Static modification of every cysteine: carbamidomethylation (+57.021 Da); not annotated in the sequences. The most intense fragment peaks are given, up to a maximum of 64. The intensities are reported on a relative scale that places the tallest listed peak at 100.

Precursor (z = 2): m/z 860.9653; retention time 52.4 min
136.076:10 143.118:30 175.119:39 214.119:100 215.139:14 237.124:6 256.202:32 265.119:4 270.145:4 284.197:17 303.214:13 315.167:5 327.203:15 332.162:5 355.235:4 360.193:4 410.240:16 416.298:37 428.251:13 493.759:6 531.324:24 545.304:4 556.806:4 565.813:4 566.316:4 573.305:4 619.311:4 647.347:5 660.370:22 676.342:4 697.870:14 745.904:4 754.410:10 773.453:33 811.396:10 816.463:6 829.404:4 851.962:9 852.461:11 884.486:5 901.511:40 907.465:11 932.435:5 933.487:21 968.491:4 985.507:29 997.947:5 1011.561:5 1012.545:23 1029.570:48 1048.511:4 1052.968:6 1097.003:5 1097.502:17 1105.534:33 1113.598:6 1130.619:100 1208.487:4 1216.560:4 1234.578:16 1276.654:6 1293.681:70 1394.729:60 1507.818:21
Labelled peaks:
175.12,y_1 +R
303.21,y_2 +K
416.30,y_3 +L
531.32,y_4 +D
660.37,y_5 +E
773.45,y_6 +L
901.51,y_7 +Q
1029.57,y_8 +Q
1130.62,y_9 +T
565.81,y_9++
1293.68,y_10 +Y
647.35,y_10++
1394.73,y_11 +T
697.87,y_11++
1507.82,y_12 +L
754.41,y_12++
214.12,b_2 +GK[Formyl]
327.20,b_3 +L
428.25,b_4 +T
884.49,y_7-NH3
1011.56,y_8-H2O
1012.55,y_8-NH3
1113.60,y_9-NH3
556.81,y_9-H2O++
1276.65,y_10-NH3
745.90,y_12-NH3++
410.24,b_4-H2O
573.31,b_5-H2O
851.96,prec-H2O++
852.46,prec-NH3++
215.14,LT internal
237.12,TY-CO internal
265.12,TY internal
136.08,Imm-Y
566.32,y_9++ iso1
Plausible peptides:
1. GK[Formyl]LTYTQQLEDLKR | highly likely, 90%
Molecular formula: C75H125N21O25 | Theoretical neutral mass: 1719.9155 Da | Precursor error: +0.3 ppm | Share of listed intensity explained: 72% | Bond coverage: 12 of 13 | Organism: Mus musculus | Observed mass: 1719.916 Da | Order not shown by the fragments: G1-K2

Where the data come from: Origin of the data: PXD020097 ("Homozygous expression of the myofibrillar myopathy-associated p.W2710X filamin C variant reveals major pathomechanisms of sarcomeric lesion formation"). The sample material stems from Mus musculus. The sample: material: soleus muscle fiber sarcoplasm, laser-microdissected; extract: tryptic digest. The protease here was trypsin. Which instrument? Q Exactive.